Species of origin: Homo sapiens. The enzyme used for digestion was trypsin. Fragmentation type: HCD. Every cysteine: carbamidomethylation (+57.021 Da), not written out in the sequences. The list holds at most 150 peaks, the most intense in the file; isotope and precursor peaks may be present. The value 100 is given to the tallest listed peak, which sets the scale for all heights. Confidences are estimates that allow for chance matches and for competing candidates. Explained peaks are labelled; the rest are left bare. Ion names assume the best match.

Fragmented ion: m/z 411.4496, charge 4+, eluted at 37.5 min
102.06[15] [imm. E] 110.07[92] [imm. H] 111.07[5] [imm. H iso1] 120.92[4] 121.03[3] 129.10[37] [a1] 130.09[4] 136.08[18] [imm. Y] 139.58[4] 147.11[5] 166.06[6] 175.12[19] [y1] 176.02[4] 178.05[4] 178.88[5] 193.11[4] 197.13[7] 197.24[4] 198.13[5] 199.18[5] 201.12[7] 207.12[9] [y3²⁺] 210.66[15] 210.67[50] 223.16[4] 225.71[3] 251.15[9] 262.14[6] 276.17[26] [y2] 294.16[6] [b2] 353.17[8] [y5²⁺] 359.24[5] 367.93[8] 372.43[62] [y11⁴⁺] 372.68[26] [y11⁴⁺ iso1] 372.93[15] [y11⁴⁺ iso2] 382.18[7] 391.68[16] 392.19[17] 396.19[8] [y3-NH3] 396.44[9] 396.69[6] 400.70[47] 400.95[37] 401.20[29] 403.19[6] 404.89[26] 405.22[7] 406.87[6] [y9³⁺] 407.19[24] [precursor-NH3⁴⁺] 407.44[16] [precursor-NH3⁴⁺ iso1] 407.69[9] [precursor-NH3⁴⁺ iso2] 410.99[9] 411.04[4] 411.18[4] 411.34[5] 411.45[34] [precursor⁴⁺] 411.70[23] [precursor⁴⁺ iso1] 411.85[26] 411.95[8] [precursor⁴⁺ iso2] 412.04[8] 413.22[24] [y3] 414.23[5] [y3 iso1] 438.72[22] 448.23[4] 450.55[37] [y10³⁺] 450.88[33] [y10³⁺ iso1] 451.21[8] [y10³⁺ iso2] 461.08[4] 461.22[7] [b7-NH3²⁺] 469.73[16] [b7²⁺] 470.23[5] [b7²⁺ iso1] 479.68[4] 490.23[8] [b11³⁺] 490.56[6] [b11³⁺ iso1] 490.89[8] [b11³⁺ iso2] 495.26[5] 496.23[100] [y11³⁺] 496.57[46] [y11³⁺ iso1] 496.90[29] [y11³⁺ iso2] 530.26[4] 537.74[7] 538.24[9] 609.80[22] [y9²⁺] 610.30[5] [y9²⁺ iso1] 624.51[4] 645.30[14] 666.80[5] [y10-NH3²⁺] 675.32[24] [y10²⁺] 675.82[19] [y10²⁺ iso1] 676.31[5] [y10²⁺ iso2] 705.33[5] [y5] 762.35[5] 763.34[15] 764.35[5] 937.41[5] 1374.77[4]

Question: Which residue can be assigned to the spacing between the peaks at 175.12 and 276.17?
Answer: Spacing 101.05 -> threonine (T), residue mass 101.05.

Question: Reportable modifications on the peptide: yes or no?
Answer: Yes, namely carbamylation on the N-terminus.

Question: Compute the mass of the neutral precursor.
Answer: Evaluating 4 × (m/z − 1.00728) gives 1641.769 Da.

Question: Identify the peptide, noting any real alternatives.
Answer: [Carbamyl]-LHMLREDYEHTR
P(correct): 99%
Other contenders: none